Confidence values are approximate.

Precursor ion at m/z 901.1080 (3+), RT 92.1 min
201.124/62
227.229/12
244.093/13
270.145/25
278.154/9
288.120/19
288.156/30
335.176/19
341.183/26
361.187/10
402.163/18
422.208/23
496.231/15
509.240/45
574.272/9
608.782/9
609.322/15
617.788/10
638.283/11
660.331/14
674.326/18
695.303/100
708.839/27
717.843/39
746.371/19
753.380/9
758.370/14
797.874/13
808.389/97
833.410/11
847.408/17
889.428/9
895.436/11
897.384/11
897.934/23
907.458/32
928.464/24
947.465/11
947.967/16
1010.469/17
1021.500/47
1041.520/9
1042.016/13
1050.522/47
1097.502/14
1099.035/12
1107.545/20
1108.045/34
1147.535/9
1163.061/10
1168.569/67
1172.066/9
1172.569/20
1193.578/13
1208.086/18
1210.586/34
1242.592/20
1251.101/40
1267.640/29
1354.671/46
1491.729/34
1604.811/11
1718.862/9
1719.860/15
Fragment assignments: 278.154 -> y2+, 335.176 -> y3+, 422.208 -> y4+, 509.240 -> y5+, 638.283 -> y6+, 695.303 -> y7+, 808.389 -> y8+, 907.458 -> y9+, 1021.500 -> y10+, 1168.569 -> y11+, 1267.640 -> y12+, 1354.671 -> y13+, 1491.729 -> y14+, 746.371 -> y14++, 1604.811 -> y15+, 1718.862 -> y16+, 928.464 -> y17++, 1050.522 -> y19++, 1107.545 -> y20++, 1172.066 -> y21++, 1251.101 -> y23++, 201.124 -> b2+, 288.156 -> b3+, 1097.502 -> b10+, 1210.586 -> b11+, 674.326 -> b12++, 717.843 -> b13++, 897.934 -> b16++, 947.465 -> b17++, 1041.520 -> y19-H2O++, 1042.016 -> y19-NH3++, 1099.035 -> y20-NH3++, 1163.061 -> y21-H2O++, 1242.592 -> y23-NH3++, 270.145 -> b3-H2O+, 341.183 -> b4-H2O+, 708.839 -> b13-H2O++, 758.370 -> b14-H2O++, 895.436 -> parent-NH3+++, 244.093 -> EN internal, 288.120 -> SAE internal, 361.187 -> VFN internal, 402.163 -> SAEN internal, 496.231 -> NPFH internal, 947.967 -> b17++ iso1, 1108.045 -> y20++ iso1, 1172.569 -> y21++ iso1, 1719.860 -> y16+ iso1
Assignment: SISAENPFHNIHSVFNVIGESSGMK
Estimated confidence: 0.99
PTMs: none
Chemical formula: C118H181N33O38S
Theoretical neutral mass: 2700.2966 Da
Precursor error: +2.1 ppm
Intensity explained: 87%
Bond coverage: 21 of 24
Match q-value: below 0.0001
Stretches of unproven order: S1-I2, P7-F8, M24-K25

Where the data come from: Biological source: Danio rerio. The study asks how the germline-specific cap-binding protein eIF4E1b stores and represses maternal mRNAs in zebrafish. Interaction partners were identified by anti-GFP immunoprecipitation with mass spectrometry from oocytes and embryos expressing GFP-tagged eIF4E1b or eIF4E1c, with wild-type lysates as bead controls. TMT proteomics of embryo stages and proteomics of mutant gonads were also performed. Protein digestion was performed with trypsin. Ion dissociation was performed by HCD.